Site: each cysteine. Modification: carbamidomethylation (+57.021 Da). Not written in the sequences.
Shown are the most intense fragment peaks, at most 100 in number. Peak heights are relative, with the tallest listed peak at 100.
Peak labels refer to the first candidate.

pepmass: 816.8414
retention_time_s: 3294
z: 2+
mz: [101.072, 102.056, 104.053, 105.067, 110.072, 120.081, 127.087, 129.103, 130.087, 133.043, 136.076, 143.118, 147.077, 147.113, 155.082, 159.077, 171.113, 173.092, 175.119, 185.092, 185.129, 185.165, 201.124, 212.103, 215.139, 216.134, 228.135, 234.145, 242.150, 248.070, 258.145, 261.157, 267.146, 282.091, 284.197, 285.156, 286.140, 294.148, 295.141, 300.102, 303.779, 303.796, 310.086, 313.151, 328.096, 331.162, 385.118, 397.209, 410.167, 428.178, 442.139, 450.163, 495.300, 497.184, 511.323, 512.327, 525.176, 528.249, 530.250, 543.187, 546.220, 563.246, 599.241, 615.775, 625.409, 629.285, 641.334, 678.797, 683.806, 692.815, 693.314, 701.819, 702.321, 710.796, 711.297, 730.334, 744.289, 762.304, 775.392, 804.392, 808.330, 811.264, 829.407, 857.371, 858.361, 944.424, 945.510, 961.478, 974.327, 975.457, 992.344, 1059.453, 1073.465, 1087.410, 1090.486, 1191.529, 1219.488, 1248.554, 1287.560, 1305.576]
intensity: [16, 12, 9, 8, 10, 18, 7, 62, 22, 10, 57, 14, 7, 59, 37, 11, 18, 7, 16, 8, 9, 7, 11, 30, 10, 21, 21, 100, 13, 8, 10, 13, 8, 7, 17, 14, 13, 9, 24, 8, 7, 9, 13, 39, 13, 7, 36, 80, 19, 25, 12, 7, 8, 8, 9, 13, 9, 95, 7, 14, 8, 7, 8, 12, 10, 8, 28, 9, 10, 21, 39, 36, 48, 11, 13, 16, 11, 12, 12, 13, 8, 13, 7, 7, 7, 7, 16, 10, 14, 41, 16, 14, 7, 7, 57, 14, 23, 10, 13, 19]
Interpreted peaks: y1 +R 175.119, y4 +FFC 629.285, y5 +T 730.334, y6 +V 829.407, y7 +D 944.424, y8 +D 1059.453, y9 +C 1219.488, b3 +GDL 286.140, a3 258.145, precursor-17(2+) 808.330, Q immonium 101.072, F immonium 120.081, C(cam) immonium 133.043
Peptide matches:
* GDLQCDDVTFFCR | 90%
Modified residues: only the fixed ones | Monoisotopic mass: 1631.6708 Da | Bond coverage: 8 of 12 | Precursor neutral mass: 1631.668 Da | Stretches of unproven order: G1-L3, F10-C12

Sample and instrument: The material is from Actinia fragacea. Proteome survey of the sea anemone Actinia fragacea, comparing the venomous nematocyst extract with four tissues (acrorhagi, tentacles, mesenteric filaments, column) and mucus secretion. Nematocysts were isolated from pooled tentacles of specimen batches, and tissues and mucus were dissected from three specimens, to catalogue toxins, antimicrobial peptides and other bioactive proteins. Recorded for this sample: extract: SDT buffer protein extract, trypsin digest. Proteolysis: trypsin. Which instrument and fragmentation? Q Exactive HF and HCD.